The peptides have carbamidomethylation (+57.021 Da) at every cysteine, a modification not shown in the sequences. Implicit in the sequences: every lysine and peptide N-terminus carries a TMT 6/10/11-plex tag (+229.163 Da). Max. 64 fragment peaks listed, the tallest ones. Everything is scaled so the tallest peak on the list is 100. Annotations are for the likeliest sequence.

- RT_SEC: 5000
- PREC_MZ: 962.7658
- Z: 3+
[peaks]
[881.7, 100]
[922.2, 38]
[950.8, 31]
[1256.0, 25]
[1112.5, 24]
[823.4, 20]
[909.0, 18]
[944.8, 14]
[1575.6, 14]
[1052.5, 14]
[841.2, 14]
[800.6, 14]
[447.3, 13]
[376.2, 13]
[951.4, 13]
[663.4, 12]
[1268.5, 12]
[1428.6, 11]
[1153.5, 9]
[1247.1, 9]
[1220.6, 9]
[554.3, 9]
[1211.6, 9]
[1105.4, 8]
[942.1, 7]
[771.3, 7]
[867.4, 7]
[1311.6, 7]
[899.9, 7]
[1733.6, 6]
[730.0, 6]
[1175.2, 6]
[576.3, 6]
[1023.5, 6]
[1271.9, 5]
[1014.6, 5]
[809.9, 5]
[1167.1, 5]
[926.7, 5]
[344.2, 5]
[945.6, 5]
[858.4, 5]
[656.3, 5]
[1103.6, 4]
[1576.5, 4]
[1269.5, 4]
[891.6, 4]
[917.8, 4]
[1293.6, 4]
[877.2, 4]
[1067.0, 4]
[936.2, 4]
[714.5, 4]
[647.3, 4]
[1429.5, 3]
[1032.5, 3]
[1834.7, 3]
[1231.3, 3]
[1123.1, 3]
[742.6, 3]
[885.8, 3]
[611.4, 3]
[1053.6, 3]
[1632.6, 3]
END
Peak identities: 376.2 y1, 447.3 y2, 576.3 y3, 663.4 y4, 823.4 y5, 951.4 y6, 1052.5 y7, 1153.5 y8, 1311.6 y10, 656.3 y10(2+), 730.0 y11(2+), 809.9 y12(2+), 891.6 y13(2+), 1167.1 y18(2+), 1271.9 y20(2+), 344.2 b1, 554.3 b3, 611.4 b4, 771.3 b5, 858.4 b6, 945.6 b7, 1105.4 b8, 1268.5 b9, 1428.6 b10, 1575.6 b11, 1632.6 b12, 1733.6 b13, 867.4 b13(2+), 1834.7 b14, 917.8 b14(2+), 1032.5 b16(2+), 1112.5 b17(2+), 1220.6 b19(2+), 1256.0 b20(2+), 1293.6 y10-H2O, 647.3 y10-H2O(2+), 909.0 b14-H2O(2+), 1023.5 b16-H2O(2+), 1103.6 b17-H2O(2+), 1211.6 b19-H2O(2+), 1247.1 b20-H2O(2+), 1053.6 y7 13C, 1269.5 b9 13C, 1429.5 b10 13C, 1576.5 b11 13C
Likeliest peptide: NPLGCSSCYCFGTTTQCSEAK
Estimated confidence: confident
Calculated monoisotopic mass: 2885.2858 Da; Intensity explained: 58%; Cleavages seen: 19 of 20; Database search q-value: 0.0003; Protein: Laminin subunit alpha-2 (LAMA2, P24043); Organism: Homo sapiens; Residues whose order the peaks leave open: P2-L3

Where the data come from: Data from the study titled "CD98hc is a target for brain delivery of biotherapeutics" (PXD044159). Sampled organism(s): Homo sapiens. Proteolysis: trypsin. The fragmentation method was CID, and the measurements were made on Orbitrap Fusion. Expect fragment mass errors of up to 0.5 m/z.